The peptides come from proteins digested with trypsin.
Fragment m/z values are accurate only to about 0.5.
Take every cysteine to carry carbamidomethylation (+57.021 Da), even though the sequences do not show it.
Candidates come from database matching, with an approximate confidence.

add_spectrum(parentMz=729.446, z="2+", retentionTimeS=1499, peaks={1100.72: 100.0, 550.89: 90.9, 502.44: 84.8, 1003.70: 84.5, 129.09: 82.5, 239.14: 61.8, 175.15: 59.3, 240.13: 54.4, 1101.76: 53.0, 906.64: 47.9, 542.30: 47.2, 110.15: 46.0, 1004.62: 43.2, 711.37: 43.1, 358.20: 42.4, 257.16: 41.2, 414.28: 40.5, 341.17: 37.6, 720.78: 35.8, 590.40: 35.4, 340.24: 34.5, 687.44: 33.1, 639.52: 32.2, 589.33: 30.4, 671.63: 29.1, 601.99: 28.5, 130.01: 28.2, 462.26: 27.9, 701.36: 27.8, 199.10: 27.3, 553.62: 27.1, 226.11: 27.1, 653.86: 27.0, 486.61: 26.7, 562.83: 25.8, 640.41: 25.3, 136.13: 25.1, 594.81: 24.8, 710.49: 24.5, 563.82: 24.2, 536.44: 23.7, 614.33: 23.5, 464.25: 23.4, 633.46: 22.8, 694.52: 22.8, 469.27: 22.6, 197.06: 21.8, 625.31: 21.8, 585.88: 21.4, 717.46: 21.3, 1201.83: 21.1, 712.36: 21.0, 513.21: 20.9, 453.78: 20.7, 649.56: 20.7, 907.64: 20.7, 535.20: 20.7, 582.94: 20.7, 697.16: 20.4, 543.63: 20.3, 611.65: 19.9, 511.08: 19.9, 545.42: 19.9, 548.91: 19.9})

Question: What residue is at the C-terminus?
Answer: Residue: lysine (K).

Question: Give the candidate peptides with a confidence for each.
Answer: QKTPPPVAPKPAVK 0.99

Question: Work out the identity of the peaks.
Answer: 1100.72 = y11, 550.89 = y11^2, 502.44 = y10^2, 1003.70 = y10, 129.09 = y1-H2O, 239.14 = b2-H2O, 1101.76 = y11+i, 906.64 = y9, 542.30 = y5, 1004.62 = y10+i, 358.20 = b3, 257.16 = b2, 414.28 = y4, 341.17 = b3-NH3, 720.78 = p-H2O^2, 340.24 = b3-H2O, 639.52 = y6, 710.49 = y7, 1201.83 = y12, 453.78 = y9^2, 907.64 = y9+i

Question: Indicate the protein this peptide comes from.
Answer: Synaptopodin-2 (Synpo2, Q91YE8), residues 742 to 755.

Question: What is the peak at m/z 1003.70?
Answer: Peak at m/z 1003.70, assigned y10: the last 10 residues (PPVAPKPAVK), charge 1+.

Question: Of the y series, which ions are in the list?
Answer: y4, y5, y6, y7, y9, y10, y11 and y12.

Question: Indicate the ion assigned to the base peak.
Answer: mz=1100.72; ion=y11; description=the last 11 residues (PPPVAPKPAVK), charge 1+